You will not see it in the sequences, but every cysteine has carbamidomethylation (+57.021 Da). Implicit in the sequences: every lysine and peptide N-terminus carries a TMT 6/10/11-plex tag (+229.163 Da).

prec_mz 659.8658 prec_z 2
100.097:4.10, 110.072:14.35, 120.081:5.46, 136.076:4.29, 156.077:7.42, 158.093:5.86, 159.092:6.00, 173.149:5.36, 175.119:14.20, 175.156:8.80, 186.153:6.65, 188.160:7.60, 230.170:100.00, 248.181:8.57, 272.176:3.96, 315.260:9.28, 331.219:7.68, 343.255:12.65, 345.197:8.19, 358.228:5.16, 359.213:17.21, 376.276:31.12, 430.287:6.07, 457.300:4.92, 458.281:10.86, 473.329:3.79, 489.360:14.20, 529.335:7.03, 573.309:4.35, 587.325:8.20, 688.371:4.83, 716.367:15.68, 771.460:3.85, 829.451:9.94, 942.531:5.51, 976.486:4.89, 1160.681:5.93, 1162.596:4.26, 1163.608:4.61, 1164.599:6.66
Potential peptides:
1. IWIENTTGR - 0.85
2. DIEELLTTR - 0.05
More than one sequence is compatible with the scan.
Calculated mass: 1317.7244 Da
Error: -5.6 ppm
Bond coverage: 4 of 8
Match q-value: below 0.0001
Protein: Calponin (cnn2, A0A8M9Q784)
Species: Danio rerio
Residues the ladder does not order: I3-E4, N5-G8
Peak assignments (best match):
100.097:4.10 "?", 110.072:14.35 "?", 120.081:5.46 "?", 136.076:4.29 "?", 156.077:7.42 "?", 158.093:5.86 "y1-NH3", 159.092:6.00 "imm. W", 173.149:5.36 "?", 175.119:14.20 "y1", 175.156:8.80 "?", 186.153:6.65 "?", 188.160:7.60 "?", 230.170:100.00 "cleaved tag", 248.181:8.57 "?", 272.176:3.96 "?", 315.260:9.28 "a1", 331.219:7.68 "?", 343.255:12.65 "b1", 345.197:8.19 "?", 358.228:5.16 "?", 359.213:17.21 "?", 376.276:31.12 "?", 430.287:6.07 "?", 457.300:4.92 "?", 458.281:10.86 "?", 473.329:3.79 "?", 489.360:14.20 "?", 529.335:7.03 "b2", 573.309:4.35 "?", 587.325:8.20 "?", 688.371:4.83 "?", 716.367:15.68 "?", 771.460:3.85 "b4", 829.451:9.94 "?", 942.531:5.51 "?", 976.486:4.89 "y8", 1160.681:5.93 "?", 1162.596:4.26 "?", 1163.608:4.61 "?", 1164.599:6.66 "?"

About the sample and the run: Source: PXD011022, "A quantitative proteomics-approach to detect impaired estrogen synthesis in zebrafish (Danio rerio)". This one is from Danio rerio. Conditions of this sample: material: testis; time: 21 days exposure. For digestion, trypsin was used. The data come from Q Exactive.